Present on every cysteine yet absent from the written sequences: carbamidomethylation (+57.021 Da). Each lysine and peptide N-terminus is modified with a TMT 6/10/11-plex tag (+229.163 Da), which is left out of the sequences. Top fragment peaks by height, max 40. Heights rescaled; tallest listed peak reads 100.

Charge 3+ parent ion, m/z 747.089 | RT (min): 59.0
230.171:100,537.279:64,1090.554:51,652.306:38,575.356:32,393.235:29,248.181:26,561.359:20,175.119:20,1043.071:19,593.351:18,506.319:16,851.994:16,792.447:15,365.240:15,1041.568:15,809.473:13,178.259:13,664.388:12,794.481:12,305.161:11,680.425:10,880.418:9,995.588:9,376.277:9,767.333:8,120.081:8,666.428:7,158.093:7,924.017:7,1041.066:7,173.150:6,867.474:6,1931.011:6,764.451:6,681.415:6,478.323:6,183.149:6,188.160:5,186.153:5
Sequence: YLSAQKPLLDDSQFR, probability 99%
Formula: C96[13C]8H165N23[15N]2O29 | Cleavages seen: 11 of 14 | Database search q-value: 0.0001 | Protein: Carnitine O-palmitoyltransferase 2, mitochondrial (Cpt2, G3GTN3) | Measured neutral mass: 2238.245 Da | Stretches of unproven order: P7-L8, S12-F14
Fragment annotation:
120.081 imm(F)
158.093 y1-NH3
175.119 y1
230.171 whole tag
305.161 y2-NH3
365.240 a1
393.235 b1
478.323 a2
506.319 b2
537.279 y4
575.356 b6^2
593.351 b3
652.306 y5
664.388 b4
680.425 b8^2
764.451 a5
767.333 y6
792.447 b5
794.481 b10^2
851.994 b11^2
867.474 y13^2
880.418 y7
924.017 y14^2
1090.554 y9

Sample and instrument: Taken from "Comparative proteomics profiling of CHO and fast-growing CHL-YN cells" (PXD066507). The origin of the sample is Cricetulus griseus. Recorded for this sample: tmt channels: CHO-K1-IgG cells, CHL-YN-IgG cells, lung tissue (triplicates); fraction: 24. The protein sample was treated with trypsin for digestion. The instrument in this experiment was Orbitrap Fusion Lumos; ions were fragmented by HCD.